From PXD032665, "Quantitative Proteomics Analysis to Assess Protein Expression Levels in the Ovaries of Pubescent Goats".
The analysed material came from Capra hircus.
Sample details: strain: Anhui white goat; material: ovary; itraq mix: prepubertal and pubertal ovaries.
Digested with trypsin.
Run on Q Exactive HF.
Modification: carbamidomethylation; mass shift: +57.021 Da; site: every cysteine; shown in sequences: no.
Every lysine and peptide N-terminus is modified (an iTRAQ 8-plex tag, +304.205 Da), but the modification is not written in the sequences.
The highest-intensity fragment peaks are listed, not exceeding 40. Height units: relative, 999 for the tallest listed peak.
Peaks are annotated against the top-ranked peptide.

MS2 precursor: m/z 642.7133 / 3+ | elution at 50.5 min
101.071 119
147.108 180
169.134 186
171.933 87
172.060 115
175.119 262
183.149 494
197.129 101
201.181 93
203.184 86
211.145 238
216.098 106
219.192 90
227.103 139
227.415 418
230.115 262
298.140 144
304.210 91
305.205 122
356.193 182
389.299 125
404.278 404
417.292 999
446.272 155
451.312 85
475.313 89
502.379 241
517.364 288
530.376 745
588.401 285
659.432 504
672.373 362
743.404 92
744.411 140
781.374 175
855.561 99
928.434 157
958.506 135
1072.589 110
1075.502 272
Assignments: 175.119 = y1, 446.272 = y4, 672.373 = y6, 743.404 = y7, 958.506 = y9, 404.278 = b1, 517.364 = b2, 588.401 = b3, 659.432 = b4, 855.561 = b6, 298.140 = int(APE), 101.071 = imm(Q)
Peptide: VLAAPVISQAPEALSR
Certainty: 0.99
Modified residues: only the fixed ones
Molecular formula: C79[13C]7H148N23[15N]O25
Mass error: -3.7 ppm
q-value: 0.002
Stretches of unproven order: P5-V6, S8-Q9, P11-E12, A13-S15